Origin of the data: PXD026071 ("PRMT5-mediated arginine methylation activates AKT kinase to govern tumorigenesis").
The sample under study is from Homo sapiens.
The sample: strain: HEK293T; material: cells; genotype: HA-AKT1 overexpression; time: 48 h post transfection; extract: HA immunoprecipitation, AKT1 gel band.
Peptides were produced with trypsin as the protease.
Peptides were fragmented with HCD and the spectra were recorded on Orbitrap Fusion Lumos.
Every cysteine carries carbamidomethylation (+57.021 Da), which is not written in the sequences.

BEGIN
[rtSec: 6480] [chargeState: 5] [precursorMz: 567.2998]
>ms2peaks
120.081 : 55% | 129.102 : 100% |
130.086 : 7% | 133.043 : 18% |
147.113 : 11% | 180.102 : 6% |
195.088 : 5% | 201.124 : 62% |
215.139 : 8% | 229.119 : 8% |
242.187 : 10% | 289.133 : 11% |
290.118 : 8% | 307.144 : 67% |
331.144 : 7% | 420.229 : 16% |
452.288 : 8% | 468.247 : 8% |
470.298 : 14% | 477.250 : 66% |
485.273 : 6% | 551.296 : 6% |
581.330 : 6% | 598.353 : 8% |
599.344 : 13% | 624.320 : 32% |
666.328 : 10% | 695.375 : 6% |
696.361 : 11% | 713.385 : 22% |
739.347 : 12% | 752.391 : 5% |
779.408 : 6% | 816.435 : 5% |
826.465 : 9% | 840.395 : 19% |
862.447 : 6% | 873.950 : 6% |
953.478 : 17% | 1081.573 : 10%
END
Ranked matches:
#1 DIKLENLM[+15.9949]LDKDGHIKITDFGLCK (prob. 50%)
#2 DLKLENLM[+15.9949]LDKDGHIKITDFGLCK (prob. 50%)
Measured neutral mass: 2831.463 Da
Annotated peaks under the best match: y1-H2O+ = 129.10, y2+ = 307.14, y4+ = 477.25, a2+ = 201.12, immonium F = 120.08, y5+ = 624.32, b6+ = 713.39, y7+ = 840.40, immonium C(cam) = 133.04, y8+ = 953.48, y3+ = 420.23, b4+ = 470.30, b5+ = 599.34, y6+ = 739.35, y1+ = 147.11, b6-NH3+ = 696.36, y2-H2O+ = 289.13, internal IK = 242.19, y9+ = 1081.57, b7+ = 826.47, y2-NH3+ = 290.12, b4-H2O+ = 452.29, b2+ = 229.12, internal IT = 215.14, y1-NH3+ = 130.09, internal GLC = 331.14, b5-H2O+ = 581.33, internal KLEN = 485.27, b6-H2O+ = 695.38, y15++ = 873.95, internal GH = 195.09, y14++ = 816.44, y13++ = 752.39